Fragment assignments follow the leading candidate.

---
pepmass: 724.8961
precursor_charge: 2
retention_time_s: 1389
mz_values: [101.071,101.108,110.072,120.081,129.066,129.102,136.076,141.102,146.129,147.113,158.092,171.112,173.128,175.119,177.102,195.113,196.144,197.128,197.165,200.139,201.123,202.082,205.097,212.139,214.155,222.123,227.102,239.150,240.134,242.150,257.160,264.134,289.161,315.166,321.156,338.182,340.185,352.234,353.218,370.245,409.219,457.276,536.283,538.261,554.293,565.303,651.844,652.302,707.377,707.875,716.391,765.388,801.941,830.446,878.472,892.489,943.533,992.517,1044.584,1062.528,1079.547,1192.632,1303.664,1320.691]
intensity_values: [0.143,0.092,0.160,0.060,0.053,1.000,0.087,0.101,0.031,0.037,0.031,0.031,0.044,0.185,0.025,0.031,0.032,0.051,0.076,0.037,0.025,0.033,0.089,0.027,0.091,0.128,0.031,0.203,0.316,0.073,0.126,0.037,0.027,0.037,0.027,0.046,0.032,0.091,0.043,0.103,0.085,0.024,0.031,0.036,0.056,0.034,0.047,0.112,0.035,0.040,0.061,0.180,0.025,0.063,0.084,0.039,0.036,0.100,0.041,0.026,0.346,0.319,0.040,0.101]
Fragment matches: 101.071: immonium Q, 101.108: a1, 136.076: immonium Y, 158.092: y1-NH3, 173.128: int(IS-CO), 175.119: y1, 201.123: int(IS), 202.082: int(SN), 214.155: int(QI-CO), 239.150: b2-H2O, 240.134: b2-NH3, 242.150: int(QI), 257.160: b2, 315.166: int(ISN), 321.156: y2-NH3, 338.182: y2, 352.234: b3-H2O, 353.218: b3-NH3, 370.245: b3, 409.219: y3, 457.276: b4, 538.261: y4, 554.293: b5-NH3, 651.844: y11-H2O++, 652.302: y5, 765.388: y6, 878.472: y7, 992.517: y8, 1062.528: y9-NH3, 1079.547: y9, 1192.632: y10, 1303.664: y11-NH3, 1320.691: y11
Putative peptide: KQISNLLNEAYR - near certain, 99%
Modified residues: none
Elemental formula: C63H105N19O20
Theoretical neutral mass: 1447.7783 Da
Error: -0.5 ppm
Bonds covered: 11 of 11
Protein: DNA-directed RNA polymerase subunit beta' (rpoC, B6ENR2)
Species: Aliivibrio salmonicida
Measured neutral mass: 1447.778 Da
Residues whose order the peaks leave open: none

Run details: Sample from Aliivibrio salmonicida LFI1238. Experimental condition: strain: LFI1238; medium: minimal medium with 1% beta-chitin as sole carbon source; time: mid-exponential phase. Enzymatic digestion was performed using trypsin. MS2 spectra: HCD, acquired on Q Exactive.